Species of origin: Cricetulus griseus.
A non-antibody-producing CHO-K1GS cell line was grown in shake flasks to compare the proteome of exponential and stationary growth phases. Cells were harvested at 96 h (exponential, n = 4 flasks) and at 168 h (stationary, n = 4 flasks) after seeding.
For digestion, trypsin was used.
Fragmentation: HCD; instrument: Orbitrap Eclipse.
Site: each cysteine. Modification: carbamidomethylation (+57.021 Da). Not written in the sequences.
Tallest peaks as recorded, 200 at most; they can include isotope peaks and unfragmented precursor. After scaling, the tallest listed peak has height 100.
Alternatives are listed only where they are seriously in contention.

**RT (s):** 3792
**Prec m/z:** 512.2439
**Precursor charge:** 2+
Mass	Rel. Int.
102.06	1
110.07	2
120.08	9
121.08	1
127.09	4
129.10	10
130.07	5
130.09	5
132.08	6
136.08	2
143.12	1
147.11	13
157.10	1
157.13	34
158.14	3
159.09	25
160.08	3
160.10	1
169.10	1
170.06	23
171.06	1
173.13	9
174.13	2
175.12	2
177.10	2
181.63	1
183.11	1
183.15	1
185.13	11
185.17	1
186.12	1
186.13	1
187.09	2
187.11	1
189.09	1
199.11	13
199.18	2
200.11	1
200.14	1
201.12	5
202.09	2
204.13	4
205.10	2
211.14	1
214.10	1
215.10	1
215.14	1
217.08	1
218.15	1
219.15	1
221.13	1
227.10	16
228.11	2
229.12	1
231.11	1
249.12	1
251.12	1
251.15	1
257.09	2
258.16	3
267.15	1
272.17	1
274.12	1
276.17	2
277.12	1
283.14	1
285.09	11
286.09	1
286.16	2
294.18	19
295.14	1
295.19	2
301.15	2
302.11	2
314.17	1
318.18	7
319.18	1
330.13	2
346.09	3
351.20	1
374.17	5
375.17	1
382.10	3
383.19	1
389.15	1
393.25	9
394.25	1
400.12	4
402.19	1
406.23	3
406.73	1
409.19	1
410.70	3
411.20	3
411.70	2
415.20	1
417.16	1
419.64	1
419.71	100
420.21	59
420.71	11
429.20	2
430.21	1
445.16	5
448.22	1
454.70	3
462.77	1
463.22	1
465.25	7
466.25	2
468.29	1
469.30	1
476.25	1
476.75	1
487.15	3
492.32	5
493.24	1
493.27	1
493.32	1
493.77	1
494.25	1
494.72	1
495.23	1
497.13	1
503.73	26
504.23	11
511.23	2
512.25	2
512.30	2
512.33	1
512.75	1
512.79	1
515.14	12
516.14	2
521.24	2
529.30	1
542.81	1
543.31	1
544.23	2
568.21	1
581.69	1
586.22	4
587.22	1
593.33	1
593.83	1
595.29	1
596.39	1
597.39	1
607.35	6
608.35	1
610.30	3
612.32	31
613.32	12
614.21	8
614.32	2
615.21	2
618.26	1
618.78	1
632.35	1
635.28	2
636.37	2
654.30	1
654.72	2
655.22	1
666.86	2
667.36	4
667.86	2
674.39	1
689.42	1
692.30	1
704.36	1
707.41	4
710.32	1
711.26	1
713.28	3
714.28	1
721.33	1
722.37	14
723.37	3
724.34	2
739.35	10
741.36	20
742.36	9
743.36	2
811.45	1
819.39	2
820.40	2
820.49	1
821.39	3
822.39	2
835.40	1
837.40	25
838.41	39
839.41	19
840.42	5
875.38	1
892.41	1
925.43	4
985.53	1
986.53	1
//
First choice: WDDDVVFK
Confidence: 99%
Modified residues: none; Calculated mass: 1022.4709 Da; Precursor mass error: +2.3 ppm; Intensity explained: 23%; Cleavages seen: 7 of 7; Precursor neutral mass: 1022.473 Da; Order taken from the database: none
Interpreted peaks: 120.08 [immonium F]; 121.08 [immonium F+i]; 129.10 [y1-18]; 130.09 [y1-17]; 147.11 [y1]; 159.09 [immonium W]; 160.10 [immonium W+i]; 274.12 [a2]; 276.17 [y2-18]; 294.18 [y2]; 295.19 [y2+i]; 302.11 [b2]; 314.17 [DVV internal]; 330.13 [DDV internal]; 346.09 [DDD internal]; 389.15 [a3]; 393.25 [y3]; 394.25 [y3+i]; 429.20 [DDVV internal]; 445.16 [DDDV internal]; 492.32 [y4]; 493.32 [y4+i]; 503.73 [prec-17(2+)]; 504.23 [prec-17(2+)+i]; 607.35 [y5]; 608.35 [y5+i]; 704.36 [y6-18]; 722.37 [y6]; 723.37 [y6+i]; 819.39 [y7-18]; 837.40 [y7]
Probable co-eluting peptide: VWEVCFGK, charge 2, m/z 512.75; its peaks: 204.13 [y2]; 286.16 [b2]; 351.20 [y3]; 415.20 [b3]; 511.23 [y4]; 610.30 [y5]; 739.35 [y6]; 925.43 [y7]